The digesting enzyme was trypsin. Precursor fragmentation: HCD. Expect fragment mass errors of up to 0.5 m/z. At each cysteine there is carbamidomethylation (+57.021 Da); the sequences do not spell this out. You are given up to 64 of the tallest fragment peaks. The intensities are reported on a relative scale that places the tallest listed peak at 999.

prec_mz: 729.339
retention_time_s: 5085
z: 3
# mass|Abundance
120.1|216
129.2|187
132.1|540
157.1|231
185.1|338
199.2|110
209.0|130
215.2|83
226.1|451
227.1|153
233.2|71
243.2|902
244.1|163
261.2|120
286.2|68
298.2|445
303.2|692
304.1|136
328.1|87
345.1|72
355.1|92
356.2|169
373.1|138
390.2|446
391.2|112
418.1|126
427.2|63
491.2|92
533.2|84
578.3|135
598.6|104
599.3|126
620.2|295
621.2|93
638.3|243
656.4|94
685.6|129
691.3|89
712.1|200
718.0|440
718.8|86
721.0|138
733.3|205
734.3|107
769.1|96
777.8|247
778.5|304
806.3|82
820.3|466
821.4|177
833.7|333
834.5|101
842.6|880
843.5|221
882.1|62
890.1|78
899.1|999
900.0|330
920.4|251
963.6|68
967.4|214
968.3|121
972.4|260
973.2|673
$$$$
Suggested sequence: NQFLENEDTKFSLSDDQR
ID confidence: secure
Calculated monoisotopic mass: 2184.9924 Da | Precursor neutral mass: 2184.995 Da | Order taken from the database: N1-Q2, T9-K10, Q17-R18
Peak annotations:
| m/z | ion |
|---|---|
| 303.2 | y2 |
| 418.1 | y3 |
| 533.2 | y4 |
| 620.2 | y5 |
| 733.3 | y6 |
| 820.3 | y7 |
| 967.4 | y8 |
| 599.3 | y10(2+) |
| 656.4 | y11(2+) |
| 721.0 | y12(2+) |
| 777.8 | y13(2+) |
| 842.6 | y14(2+) |
| 899.1 | y15(2+) |
| 243.2 | b2 |
| 390.2 | b3 |
| 157.1 | y1-H2O |
| 286.2 | y2-NH3 |
| 963.6 | y16-H2O(2+) |
| 373.1 | b3-NH3 |
| 972.4 | y16(2+) or b8-H2O |
| 120.1 | immonium F |
| 391.2 | b3 13C |
| 621.2 | y5 13C |
| 734.3 | y6 13C |
| 821.4 | y7 13C |
| 968.3 | y8 13C |